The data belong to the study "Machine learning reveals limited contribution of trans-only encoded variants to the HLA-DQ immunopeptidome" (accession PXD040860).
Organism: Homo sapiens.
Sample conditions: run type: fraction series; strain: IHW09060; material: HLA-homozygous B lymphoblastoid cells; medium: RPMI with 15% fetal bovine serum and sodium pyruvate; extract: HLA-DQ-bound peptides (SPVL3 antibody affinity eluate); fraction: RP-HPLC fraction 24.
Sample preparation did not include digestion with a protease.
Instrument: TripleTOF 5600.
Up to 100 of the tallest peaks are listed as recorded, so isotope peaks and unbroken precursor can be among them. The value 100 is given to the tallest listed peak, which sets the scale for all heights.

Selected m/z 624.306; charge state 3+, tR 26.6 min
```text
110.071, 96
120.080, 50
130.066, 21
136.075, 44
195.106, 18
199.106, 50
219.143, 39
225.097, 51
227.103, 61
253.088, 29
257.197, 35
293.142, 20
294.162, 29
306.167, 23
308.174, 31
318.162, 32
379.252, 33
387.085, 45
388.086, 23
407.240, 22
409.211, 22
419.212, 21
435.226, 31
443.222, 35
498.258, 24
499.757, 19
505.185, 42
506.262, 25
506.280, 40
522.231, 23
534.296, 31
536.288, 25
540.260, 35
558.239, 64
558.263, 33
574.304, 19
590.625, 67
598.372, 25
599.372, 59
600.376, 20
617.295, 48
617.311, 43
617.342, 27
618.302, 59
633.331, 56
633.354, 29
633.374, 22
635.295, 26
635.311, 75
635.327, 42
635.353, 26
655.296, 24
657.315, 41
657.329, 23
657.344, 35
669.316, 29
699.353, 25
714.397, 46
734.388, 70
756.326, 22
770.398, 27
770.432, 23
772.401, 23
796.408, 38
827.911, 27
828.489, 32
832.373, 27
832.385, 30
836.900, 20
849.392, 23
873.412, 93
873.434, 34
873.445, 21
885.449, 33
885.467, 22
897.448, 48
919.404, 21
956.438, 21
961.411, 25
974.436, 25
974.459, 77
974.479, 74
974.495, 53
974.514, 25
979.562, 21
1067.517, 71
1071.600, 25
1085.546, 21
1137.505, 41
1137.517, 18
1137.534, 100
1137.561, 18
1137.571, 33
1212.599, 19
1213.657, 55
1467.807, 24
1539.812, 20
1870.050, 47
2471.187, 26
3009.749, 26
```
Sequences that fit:
1) TPELGHVYTCLVDHSSL [99%]
PTMs: none
Elemental formula: C82H127N21O27S
Cleavages seen: 13 of 16
Source protein: HLA class II histocompatibility antigen, DO beta chain (HLA-DOB, P13765)
Position in protein: 190-206
Order taken from the database: L4-G5, S15-L17
Interpreted peaks: 110.071 (immonium H), 873.412 (y8), 974.459 (y9), 635.311 (b6), 734.388 (b7), 590.625 (y16+++), 618.302 (p-H2O+++), 633.331 (int(PELGHV)), 199.106 (b2), 897.448 (b8), 136.075 (immonium Y), 617.311 (b6-H2O), 657.315 (y6), 443.222 (y4), 885.449 (y16++), 558.263 (y5), 318.162 (b6++), 308.174 (int(LGH)), 770.398 (y7), 827.911 (y15-H2O++), 498.258 (b5), 657.329 (b12++), 306.167 (y3), 772.401 (y14++), 407.240 (int(LGHV)), 956.438 (y9-H2O), 836.900 (y15++), 499.757 (b9++), 1137.517 (y10)